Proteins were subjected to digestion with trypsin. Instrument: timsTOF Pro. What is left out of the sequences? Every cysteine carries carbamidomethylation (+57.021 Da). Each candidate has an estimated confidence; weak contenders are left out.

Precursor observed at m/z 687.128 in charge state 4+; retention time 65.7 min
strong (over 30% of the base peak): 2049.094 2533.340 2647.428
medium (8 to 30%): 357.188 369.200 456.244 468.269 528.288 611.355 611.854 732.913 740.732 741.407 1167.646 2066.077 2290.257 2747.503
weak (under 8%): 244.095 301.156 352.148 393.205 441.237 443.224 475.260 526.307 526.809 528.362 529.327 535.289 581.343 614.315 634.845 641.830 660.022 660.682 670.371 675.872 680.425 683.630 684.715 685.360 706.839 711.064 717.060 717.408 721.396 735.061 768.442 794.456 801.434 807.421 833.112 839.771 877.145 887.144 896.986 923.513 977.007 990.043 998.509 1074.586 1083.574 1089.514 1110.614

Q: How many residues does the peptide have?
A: Residue count: 26.

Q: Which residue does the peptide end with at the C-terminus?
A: R = arginine.

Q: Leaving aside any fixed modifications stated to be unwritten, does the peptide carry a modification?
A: No reportable modification.

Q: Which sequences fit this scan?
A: VLNEAAVAGKVDDLEGLKENVIVGHR (secure)

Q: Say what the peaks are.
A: {"244.095": "int. NE", "369.200": "y3", "456.244": "b4", "468.269": "y4", "526.307": "y9++", "526.809": "b11++", "581.343": "y5", "611.355": "y11++", "611.854": "y11++ isotope", "641.830": "b13++", "660.022": "y18+++", "675.872": "y12++", "680.425": "y6", "794.456": "y7", "807.421": "b9-H2O", "896.986": "y16++", "923.513": "y8", "1074.586": "y20++", "1167.646": "b12", "2049.094": "y19", "2066.077": "b20", "2290.257": "y22", "2533.340": "y24"}

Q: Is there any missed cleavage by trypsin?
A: n = 2; after K10 and K18.

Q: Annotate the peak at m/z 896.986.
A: m/z 896.986 is due to y16++, that is, the last 16 residues (VDDLEGLKENVIVGHR), charge 2+.

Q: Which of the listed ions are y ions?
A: y3, y4, y5, y6, y7, y8, y9, y11, y12, y16, y18, y19, y20, y22 and y24.